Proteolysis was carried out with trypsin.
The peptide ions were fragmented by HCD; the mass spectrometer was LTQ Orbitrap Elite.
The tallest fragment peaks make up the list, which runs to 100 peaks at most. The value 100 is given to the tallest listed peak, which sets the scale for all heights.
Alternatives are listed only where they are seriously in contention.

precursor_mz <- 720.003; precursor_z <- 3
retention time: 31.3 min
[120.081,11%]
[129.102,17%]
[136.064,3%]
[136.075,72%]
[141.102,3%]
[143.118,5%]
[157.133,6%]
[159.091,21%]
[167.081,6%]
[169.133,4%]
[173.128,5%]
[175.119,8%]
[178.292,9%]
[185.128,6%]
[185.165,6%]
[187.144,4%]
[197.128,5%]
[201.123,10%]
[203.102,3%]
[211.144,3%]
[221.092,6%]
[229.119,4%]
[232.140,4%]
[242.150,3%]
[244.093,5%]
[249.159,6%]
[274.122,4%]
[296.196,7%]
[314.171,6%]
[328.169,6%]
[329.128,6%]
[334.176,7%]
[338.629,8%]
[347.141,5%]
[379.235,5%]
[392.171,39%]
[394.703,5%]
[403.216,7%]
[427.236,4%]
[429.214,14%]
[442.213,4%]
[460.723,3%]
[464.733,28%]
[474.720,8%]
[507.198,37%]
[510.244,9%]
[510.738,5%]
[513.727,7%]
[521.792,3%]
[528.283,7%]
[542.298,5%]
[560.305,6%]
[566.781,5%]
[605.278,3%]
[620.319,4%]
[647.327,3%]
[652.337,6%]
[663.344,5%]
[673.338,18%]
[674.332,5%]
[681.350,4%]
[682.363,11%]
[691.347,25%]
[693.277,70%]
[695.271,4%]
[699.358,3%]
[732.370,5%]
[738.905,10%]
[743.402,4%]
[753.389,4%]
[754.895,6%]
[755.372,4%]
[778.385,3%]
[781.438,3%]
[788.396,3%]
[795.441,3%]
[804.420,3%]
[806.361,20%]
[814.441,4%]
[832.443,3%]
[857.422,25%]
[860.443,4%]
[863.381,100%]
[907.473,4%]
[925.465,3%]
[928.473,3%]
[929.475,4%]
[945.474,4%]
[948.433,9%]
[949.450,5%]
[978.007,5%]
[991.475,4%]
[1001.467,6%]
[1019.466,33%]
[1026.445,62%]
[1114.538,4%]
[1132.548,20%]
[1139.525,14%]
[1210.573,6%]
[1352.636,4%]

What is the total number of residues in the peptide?
Residue count: 18.

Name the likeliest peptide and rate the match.
MPVVTYPC(cam)ALYGLWDC(cam)GR (very high)

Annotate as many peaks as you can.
[(136.075, "imm. Y"), (157.133, "internal AL-CO"), (159.091, "imm. W"), (169.133, "internal PV-CO"), (173.128, "internal VT-CO"), (175.119, "y1"), (185.128, "internal AL"), (197.128, "internal PV"), (201.123, "internal VT"), (221.092, "internal YG"), (232.140, "y2"), (296.196, "internal PVV"), (328.169, "b3"), (329.128, "internal PC(cam)A"), (334.176, "internal LYG"), (338.629, "y5-NH3++"), (347.141, "y5++"), (392.171, "y3"), (427.236, "b4"), (442.213, "internal PC(cam)AL"), (507.198, "y4"), (513.727, "y8++"), (528.283, "b5"), (560.305, "internal PVVTY"), (605.278, "internal PC(cam)ALY"), (673.338, "b6-H2O"), (691.347, "b6"), (693.277, "y5"), (788.396, "b7"), (806.361, "y6"), (863.381, "y7"), (948.433, "b8"), (991.475, "a9"), (1019.466, "b9"), (1026.445, "y8"), (1114.538, "b10-H2O"), (1132.548, "b10"), (1139.525, "y9"), (1210.573, "y10"), (1352.636, "b12")]